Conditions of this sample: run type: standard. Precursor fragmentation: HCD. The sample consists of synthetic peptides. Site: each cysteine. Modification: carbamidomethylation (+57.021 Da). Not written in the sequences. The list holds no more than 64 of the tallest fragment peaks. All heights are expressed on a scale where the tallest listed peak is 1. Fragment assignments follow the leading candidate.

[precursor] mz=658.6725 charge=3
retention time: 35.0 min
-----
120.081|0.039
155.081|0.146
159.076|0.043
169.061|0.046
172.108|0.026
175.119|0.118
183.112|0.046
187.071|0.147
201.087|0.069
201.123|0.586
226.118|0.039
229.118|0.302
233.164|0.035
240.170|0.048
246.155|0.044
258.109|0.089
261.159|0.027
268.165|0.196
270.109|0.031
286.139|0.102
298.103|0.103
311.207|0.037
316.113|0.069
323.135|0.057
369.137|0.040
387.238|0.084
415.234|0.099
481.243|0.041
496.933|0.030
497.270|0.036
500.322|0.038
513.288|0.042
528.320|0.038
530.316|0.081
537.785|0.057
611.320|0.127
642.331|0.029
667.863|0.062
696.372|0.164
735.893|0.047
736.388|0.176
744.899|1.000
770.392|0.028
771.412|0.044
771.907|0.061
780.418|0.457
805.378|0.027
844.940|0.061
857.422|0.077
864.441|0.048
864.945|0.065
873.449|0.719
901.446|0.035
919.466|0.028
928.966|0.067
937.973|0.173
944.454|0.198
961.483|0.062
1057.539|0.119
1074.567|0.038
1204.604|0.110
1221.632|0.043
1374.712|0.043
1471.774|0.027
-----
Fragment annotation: y1 at 175.119, y2 at 246.155, y4 at 530.316, y8 at 961.483, y8²⁺ at 481.243, y9 at 1074.567, y9²⁺ at 537.785, y10 at 1221.632, y10²⁺ at 611.320, y11²⁺ at 667.863, y12²⁺ at 696.372, y13²⁺ at 744.899, y14²⁺ at 780.418, y15²⁺ at 844.940, y16²⁺ at 873.449, y17²⁺ at 937.973, b2 at 229.118, b3 at 286.139, y4-NH3 at 513.288, y5-NH3 at 642.331, y6-NH3 at 770.392, y7-NH3 at 857.422, y8-NH3 at 944.454, y9-NH3 at 1057.539, y10-NH3 at 1204.604, y12-NH3 at 1374.712, y13-NH3 at 1471.774, y13-H2O²⁺ at 735.893, y13-NH3²⁺ at 736.388, y14-H2O²⁺ at 771.412, y14-NH3²⁺ at 771.907, y16-H2O²⁺ at 864.441, y17-H2O²⁺ at 928.966, a2 at 201.123, int PG at 155.081, int EG-CO at 159.076, int EG-H2O at 169.061, int EG at 187.071, int EA at 201.087, int APG at 226.118, int LF-CO at 233.164, int QE at 258.109, int LF at 261.159, int PGL at 268.165, int EGE-H2O at 298.103, int EGE at 316.113, int PGLF at 415.234, int PGLFL at 528.320, imm(F) at 120.081, y16-H2O²⁺ 13C at 864.945
Proposed sequence: VEGEAPGLFLSSQEQRAR
Match confidence: secure
PTMs: none
Error: -0.5 ppm
Neutral mass: 1972.996 Da
Stretches of unproven order: S11-E14, Q15-R16